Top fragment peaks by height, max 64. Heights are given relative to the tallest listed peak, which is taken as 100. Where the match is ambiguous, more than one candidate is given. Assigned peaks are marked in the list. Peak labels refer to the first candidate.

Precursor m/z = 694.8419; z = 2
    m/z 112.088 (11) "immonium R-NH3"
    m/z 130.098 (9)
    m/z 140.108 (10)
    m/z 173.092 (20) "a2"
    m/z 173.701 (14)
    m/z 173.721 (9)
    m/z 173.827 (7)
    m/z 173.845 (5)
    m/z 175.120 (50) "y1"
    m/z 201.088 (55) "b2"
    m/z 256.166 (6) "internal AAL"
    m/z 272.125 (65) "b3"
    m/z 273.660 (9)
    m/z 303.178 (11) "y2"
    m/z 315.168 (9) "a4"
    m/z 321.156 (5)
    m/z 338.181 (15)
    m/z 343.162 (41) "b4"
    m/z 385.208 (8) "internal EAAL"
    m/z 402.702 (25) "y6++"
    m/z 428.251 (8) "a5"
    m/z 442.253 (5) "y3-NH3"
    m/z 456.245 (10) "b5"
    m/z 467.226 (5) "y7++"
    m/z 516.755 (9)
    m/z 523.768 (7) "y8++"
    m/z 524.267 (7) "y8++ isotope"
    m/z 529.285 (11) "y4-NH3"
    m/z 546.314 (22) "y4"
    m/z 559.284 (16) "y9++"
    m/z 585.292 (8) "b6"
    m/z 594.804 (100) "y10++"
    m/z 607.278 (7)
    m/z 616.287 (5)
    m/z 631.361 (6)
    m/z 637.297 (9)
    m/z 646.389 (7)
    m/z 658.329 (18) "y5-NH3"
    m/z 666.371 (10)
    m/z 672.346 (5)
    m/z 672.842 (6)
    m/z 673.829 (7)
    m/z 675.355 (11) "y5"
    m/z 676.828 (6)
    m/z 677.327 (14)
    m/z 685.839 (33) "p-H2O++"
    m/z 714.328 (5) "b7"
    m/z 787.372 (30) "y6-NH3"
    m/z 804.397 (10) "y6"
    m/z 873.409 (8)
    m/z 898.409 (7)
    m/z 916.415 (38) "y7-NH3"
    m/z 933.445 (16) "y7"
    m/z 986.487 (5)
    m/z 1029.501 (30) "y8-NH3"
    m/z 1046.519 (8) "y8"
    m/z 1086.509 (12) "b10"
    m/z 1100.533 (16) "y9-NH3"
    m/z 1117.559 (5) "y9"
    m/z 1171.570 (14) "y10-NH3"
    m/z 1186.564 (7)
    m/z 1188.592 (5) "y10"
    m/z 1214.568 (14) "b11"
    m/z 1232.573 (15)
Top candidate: AEAALEEESRQR (firm, 99%)
PTMs: none
Calculated monoisotopic mass: 1387.6692 Da
Mass error: +0.1 ppm
Matched intensity: 78%
Bond coverage: 9 of 11
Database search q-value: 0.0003
Taxon: Homo sapiens

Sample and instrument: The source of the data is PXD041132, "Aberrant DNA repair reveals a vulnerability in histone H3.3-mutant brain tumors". Organism: Homo sapiens. Sample details: strain: U2OS; material: cells (histone gel bands from total extract). The digesting enzyme was trypsin. MS instrument: Q Exactive HF | fragmentation: HCD.